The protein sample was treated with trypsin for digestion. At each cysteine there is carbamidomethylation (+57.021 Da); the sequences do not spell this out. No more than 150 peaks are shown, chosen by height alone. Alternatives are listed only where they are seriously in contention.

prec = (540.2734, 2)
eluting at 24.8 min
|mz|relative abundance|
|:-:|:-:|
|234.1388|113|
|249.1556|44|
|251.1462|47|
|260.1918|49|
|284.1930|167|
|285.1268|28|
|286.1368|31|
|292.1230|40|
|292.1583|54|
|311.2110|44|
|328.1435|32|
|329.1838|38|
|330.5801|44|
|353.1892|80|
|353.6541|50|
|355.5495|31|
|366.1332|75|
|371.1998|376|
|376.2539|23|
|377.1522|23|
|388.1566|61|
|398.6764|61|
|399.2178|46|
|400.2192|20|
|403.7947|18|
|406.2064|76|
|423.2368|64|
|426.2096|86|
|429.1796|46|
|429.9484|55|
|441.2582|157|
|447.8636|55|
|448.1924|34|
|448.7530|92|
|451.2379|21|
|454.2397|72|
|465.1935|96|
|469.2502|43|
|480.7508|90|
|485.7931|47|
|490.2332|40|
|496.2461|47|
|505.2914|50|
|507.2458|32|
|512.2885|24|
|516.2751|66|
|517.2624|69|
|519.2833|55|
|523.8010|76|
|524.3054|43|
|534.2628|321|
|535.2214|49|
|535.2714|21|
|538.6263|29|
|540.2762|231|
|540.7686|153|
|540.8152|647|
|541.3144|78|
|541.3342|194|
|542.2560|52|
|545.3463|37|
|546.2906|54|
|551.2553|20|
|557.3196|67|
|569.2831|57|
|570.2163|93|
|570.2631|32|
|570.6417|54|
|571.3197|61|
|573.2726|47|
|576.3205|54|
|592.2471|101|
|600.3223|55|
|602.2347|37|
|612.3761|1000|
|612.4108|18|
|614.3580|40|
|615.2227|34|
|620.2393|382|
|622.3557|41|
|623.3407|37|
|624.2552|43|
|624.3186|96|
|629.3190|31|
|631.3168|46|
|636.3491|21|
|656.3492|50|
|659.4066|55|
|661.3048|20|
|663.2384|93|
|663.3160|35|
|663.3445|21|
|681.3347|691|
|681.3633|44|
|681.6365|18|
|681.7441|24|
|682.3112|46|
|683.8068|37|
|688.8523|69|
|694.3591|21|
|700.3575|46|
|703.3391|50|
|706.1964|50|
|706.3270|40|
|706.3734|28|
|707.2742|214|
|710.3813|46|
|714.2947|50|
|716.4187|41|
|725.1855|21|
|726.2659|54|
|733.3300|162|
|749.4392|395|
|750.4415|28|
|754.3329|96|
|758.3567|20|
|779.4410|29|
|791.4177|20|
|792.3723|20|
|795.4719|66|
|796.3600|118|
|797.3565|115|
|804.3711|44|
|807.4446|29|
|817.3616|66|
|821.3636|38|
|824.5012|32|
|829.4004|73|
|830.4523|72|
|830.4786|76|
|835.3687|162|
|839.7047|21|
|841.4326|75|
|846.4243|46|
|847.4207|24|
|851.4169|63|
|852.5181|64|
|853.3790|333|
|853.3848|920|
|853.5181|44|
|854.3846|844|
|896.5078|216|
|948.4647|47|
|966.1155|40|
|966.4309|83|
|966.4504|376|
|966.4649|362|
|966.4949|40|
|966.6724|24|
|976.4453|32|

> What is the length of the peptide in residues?
9 residues.

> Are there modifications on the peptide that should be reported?
No modifications to list.

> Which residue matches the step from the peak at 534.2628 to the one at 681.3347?
gap=147.0719; residue=phenylalanine (F); residue mass=147.0684

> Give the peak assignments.
284.19,b3
286.14,int(LGD)
353.19,y3-H2O
371.20,y3
398.68,y6 2+
399.22,b4
400.22,b4 13C
534.26,y4
535.27,y4 13C
540.28,precursor 2+
546.29,b5
663.32,y5-H2O
681.33,y5
796.36,y6
797.36,y6 13C
835.37,y7-H2O
846.42,b7
847.42,b7 13C
853.38,y7
854.38,y7 13C
948.46,y8-H2O
966.46,y8

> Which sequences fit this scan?
LLGDFYHSK - 0.99

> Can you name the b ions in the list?
b3, b4, b5 and b7.

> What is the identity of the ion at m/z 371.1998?
m/z 371.1998, ion y3, the last 3 residues (HSK), charge 1+.